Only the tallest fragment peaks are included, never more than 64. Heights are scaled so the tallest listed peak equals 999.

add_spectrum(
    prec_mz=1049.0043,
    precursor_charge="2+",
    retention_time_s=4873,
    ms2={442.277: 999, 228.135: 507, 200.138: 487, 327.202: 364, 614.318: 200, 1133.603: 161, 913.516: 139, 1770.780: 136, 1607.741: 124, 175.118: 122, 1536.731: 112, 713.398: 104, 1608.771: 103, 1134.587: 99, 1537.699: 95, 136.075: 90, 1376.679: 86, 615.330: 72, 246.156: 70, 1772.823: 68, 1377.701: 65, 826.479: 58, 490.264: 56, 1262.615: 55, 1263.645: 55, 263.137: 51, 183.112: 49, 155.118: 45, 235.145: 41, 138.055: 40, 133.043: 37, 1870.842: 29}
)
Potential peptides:
1. NIVYAC(+57.02)NEGYSLVGDPVAR | 99%
Modified residues: carbamidomethylation on C6
Calculated mass: 2095.9997 Da
Error: -2.7 ppm
Explained intensity: 85%
Cleavages seen: 14 of 18
Order not fixed by the main ion series: N1-I2, G9-Y10, G14-D15, P16-V17
Explained peaks: C(cam) immonium (133.04), Y immonium (136.08), y1 (175.12), a2 (200.14), b2 (228.14), internal VY-CO (235.15), y2 (246.16), internal VY (263.14), b3 (327.20), y4 (442.28), b4 (490.26), y6 (614.32), y7 (713.40), y8 (826.48), y9 (913.52), y11 (1133.60), y12 (1262.62), y13 (1376.68), y14 (1536.73), y15 (1607.74), y16 (1770.78)

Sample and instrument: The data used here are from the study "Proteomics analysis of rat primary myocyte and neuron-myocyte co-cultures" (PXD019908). The material is from Rattus norvegicus. Protein digestion was performed with trypsin. The instrument used was Q Exactive.